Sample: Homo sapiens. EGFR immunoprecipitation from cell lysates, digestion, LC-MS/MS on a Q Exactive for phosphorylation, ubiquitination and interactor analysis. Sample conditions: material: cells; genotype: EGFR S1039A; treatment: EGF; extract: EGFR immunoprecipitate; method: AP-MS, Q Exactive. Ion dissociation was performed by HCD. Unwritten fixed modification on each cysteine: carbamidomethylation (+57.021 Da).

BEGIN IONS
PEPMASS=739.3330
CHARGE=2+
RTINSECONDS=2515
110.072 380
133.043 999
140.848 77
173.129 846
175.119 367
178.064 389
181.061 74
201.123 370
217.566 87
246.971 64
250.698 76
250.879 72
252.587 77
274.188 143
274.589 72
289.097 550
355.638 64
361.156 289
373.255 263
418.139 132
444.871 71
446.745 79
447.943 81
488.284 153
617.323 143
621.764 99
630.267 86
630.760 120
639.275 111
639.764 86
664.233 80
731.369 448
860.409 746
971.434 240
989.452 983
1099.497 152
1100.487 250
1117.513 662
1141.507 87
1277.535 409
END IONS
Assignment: SLCQEENEDVVR
Confidence in the match: confident
Competing matches: n/a
Molecular formula: C58H96N18O25S; Matched intensity: 81%; Bond coverage: 10 of 11; From protein: 28S rRNA (cytosine-C(5))-methyltransferase (NSUN5, Q96P11); Taxon: Homo sapiens
Fragment matches: imm C(cam) (133.043), a_2 (173.129), y_1 (175.119), b_2 (201.123), y_2 (274.188), CQ internal (289.097), b_3 (361.156), y_3 (373.255), CQE internal (418.139), y_4 (488.284), y_5 (617.323), y_10-H2O++ (630.267), y_10-NH3++ (630.760), y_10++ (639.275), y_6 (731.369), y_7 (860.409), y_8-H2O (971.434), y_8 (989.452), y_9-H2O (1099.497), y_9-NH3 (1100.487), y_9 (1117.513), y_10 (1277.535)